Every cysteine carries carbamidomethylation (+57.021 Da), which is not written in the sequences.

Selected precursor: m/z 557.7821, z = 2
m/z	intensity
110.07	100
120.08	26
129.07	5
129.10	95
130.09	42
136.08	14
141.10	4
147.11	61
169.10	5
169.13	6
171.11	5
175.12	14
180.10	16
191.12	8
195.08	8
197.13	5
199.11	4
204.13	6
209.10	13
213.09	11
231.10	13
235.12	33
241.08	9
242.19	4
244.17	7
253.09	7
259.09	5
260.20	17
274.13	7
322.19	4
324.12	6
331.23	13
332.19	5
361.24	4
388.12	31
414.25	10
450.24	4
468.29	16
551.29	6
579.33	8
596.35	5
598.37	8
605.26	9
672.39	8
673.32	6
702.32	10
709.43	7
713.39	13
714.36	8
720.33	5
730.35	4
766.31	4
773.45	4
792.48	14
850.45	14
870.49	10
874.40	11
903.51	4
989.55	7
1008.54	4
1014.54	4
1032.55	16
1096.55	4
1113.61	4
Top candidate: EEM(ox)LQHALK - high, 99%
Mods: oxidation on M3
Error: +0.7 ppm
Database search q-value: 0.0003
Residues the ladder does not order: none
Matched peaks:
110.07	100	imm H
120.08	26	n/a
129.07	5	n/a
129.10	95	y(1)-H2O
130.09	42	y(1)-NH3
136.08	14	n/a
141.10	4	n/a
147.11	61	y(1)
169.10	5	n/a
169.13	6	n/a
171.11	5	n/a
175.12	14	n/a
180.10	16	n/a
191.12	8	n/a
195.08	8	n/a
197.13	5	n/a
199.11	4	n/a
204.13	6	n/a
209.10	13	n/a
213.09	11	n/a
231.10	13	a(2)
235.12	33	n/a
241.08	9	b(2)-H2O
242.19	4	y(2)-H2O
244.17	7	n/a
253.09	7	n/a
259.09	5	b(2)
260.20	17	y(2)
274.13	7	n/a
322.19	4	HAL internal
324.12	6	n/a
331.23	13	y(3)
332.19	5	n/a
361.24	4	n/a
388.12	31	b(3)-H2O
414.25	10	n/a
450.24	4	n/a
468.29	16	y(4)
551.29	6	n/a
579.33	8	y(5)-NH3
596.35	5	y(5)
598.37	8	n/a
605.26	9	n/a
672.39	8	n/a
673.32	6	n/a
702.32	10	n/a
709.43	7	y(6)
713.39	13	n/a
714.36	8	n/a
720.33	5	b(6)-CH4SO
730.35	4	n/a
766.31	4	b(6)-H2O
773.45	4	n/a
792.48	14	y(7)-CH4SO
850.45	14	n/a
870.49	10	n/a
874.40	11	n/a
903.51	4	n/a
989.55	7	n/a
1008.54	4	n/a
1014.54	4	n/a
1032.55	16	n/a
1096.55	4	n/a
1113.61	4	n/a

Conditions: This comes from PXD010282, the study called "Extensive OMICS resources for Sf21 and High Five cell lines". Organisms in this study: Spodoptera frugiperda and Trichoplusia ni. Proteolysis was carried out with trypsin. Fragments with a clear isotope pattern were recalculated as singly charged ions.